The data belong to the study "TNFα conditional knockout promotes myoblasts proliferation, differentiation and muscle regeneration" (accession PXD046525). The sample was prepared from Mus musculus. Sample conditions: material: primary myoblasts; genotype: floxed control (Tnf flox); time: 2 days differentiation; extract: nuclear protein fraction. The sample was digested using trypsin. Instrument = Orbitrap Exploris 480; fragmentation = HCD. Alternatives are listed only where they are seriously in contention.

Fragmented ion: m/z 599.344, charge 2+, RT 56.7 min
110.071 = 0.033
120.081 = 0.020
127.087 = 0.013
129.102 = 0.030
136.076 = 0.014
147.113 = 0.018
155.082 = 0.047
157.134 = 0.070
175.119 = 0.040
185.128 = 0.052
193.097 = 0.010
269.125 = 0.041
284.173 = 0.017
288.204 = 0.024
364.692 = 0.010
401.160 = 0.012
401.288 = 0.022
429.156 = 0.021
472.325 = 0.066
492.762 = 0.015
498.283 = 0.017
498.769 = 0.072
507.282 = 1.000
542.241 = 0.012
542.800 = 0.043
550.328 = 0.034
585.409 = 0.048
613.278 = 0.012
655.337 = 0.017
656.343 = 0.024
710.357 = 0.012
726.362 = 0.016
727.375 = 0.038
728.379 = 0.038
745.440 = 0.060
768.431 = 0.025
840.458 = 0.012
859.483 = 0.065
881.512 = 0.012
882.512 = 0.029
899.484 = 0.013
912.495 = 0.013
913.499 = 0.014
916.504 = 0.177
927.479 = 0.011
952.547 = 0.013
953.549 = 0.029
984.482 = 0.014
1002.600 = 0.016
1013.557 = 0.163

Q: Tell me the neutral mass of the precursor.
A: 1196.673 Da, where the mass equals 2 times (m/z − 1.00728).

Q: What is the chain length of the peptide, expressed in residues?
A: Length: 11 residues.

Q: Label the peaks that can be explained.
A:
int PG-CO 127.087
int PG 155.082
a(2) 157.134
y(1) 175.119
b(2) 185.128
int PGN 269.125
y(2) 288.204
y(3) 401.288
int PGNC[Carbamidomethyl] 429.156
y(4) 472.325
y(9)-NH3++ 498.769
y(9)++ 507.282
int PGNC[Carbamidomethyl]L 542.241
y(10)++ 542.800
y(5) 585.409
b(6) 613.278
b(7) 726.362
y(6) 745.440
y(7) 859.483
y(8)-NH3 899.484
y(8) 916.504
y(9) 1013.557

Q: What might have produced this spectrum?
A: LAPGNC[Carbamidomethyl]LAILR
Probability: 99%
Alternatives: none

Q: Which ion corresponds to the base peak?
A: The peak at m/z 507.282 belongs to y(9)++, i.e. the last 9 residues (PGNCLAILR), charge 2+.